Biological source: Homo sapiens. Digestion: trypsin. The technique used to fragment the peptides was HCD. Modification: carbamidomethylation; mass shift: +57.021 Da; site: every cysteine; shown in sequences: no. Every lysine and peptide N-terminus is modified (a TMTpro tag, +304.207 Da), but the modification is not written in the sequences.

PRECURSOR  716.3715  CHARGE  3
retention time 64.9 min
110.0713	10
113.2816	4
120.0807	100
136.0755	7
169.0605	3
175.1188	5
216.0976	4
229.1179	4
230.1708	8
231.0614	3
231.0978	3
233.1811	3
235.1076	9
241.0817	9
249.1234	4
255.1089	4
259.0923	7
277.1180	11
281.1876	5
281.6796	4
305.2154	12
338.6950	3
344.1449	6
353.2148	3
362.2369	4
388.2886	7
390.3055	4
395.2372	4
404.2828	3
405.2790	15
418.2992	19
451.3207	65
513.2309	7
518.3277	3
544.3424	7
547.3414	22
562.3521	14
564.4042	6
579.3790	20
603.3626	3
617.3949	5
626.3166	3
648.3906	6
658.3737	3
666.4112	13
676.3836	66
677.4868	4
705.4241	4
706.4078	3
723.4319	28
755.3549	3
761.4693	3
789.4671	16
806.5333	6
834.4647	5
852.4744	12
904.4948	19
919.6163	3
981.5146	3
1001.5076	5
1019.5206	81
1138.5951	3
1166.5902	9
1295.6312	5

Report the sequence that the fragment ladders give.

Precursor record: m/z 716.3715 | charge 3+ | neutral mass 2146.093 Da.

y ions read from the C-terminal end; the starting point is water plus a proton (19.018):
y1 451.3207: +432.3029 = K(+304.21)
y2 579.3790: +128.0583 = Q
y3 666.4112: +87.0322 = S
y4 723.4319: +57.0207 = G
y5 852.4744: +129.0425 = E
y6 981.5146: +129.0402 = E
From the end of the y ladder to the whole peptide (MH+): 1165.59 = an unassigned stretch

b series, read from the N-terminus, beginning at a proton (1.007):
b1 418.2992: +417.2919 = L/I with the terminal +304.21
b2 547.3414: +129.0422 = E
b3 676.3836: +129.0422 = E
b4 789.4671: +113.0835 = L/I
b5 904.4948: +115.0277 = D
b6 1019.5206: +115.0258 = D
b7 1166.5902: +147.0696 = F
b8 1295.6312: +129.0410 = E

The matching sequence is LEELDDFEEGSQK, which has a calculated mass of 2146.093 Da. Note that the steps do not separate L from I.

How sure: 0.99
Peak assignments: 120.0807 (imm F), 216.0976 (internal SQ), 229.1179 (internal LD), 231.0614 (internal DD), 231.0978 (internal EE-CO), 241.0817 (internal EE-H2O), 249.1234 (internal FE-CO), 259.0923 (internal EE), 277.1180 (internal FE), 281.6796 (y(2)-NH3++), 305.2154 (intact tag), 344.1449 (internal LDD), 353.2148 (y(4)-H2O++), 390.3055 (a(1)), 418.2992 (b(1)), 451.3207 (y(1)), 547.3414 (b(2)), 562.3521 (y(2)-NH3), 579.3790 (y(2)), 648.3906 (a(3)), 658.3737 (b(3)-H2O), 666.4112 (y(3)), 676.3836 (b(3)), 705.4241 (y(4)-H2O), 706.4078 (y(4)-NH3), 723.4319 (y(4)), 761.4693 (a(4)), 789.4671 (b(4)), 834.4647 (y(5)-H2O), 852.4744 (y(5)), 904.4948 (b(5)), 981.5146 (y(6)), 1001.5076 (b(6)-H2O), 1019.5206 (b(6)), 1138.5951 (a(7)), 1166.5902 (b(7)), 1295.6312 (b(8))